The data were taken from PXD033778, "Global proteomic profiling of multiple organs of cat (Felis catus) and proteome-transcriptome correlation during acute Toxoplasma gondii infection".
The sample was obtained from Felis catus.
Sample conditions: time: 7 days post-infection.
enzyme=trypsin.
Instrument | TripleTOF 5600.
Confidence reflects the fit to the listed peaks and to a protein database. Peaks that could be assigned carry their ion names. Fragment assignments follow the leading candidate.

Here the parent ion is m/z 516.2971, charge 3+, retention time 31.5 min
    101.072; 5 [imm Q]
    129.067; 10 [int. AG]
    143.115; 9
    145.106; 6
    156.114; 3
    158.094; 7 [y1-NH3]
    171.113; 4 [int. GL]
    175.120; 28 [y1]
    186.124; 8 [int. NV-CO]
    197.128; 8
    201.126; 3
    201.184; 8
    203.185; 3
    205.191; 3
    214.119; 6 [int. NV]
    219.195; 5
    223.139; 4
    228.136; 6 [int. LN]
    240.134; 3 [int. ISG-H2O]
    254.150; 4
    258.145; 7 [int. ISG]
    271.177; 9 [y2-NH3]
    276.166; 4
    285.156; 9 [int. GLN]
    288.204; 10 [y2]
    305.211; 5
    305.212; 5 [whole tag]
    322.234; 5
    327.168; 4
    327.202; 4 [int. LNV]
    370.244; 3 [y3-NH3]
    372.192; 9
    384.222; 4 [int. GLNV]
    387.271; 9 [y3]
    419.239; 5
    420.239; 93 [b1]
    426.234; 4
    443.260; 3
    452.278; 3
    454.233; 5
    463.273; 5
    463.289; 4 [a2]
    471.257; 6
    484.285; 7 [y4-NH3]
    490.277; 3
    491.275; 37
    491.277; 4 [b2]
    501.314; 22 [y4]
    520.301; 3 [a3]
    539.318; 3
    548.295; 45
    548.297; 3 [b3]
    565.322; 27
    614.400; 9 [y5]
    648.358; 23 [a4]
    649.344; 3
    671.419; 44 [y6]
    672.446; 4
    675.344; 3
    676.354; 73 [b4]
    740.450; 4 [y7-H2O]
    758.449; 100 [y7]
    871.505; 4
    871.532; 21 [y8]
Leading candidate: (+304.21)-DAGQISGLNVLR
Posterior probability: 0.99
Chemical formula: C59[13C]7H115N20[15N]O21
Theoretical neutral mass: 1545.8782 Da
Precursor error: -5.6 ppm
Matched intensity: 69%
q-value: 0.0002
Species: Felis catus
Residues the ladder does not order: none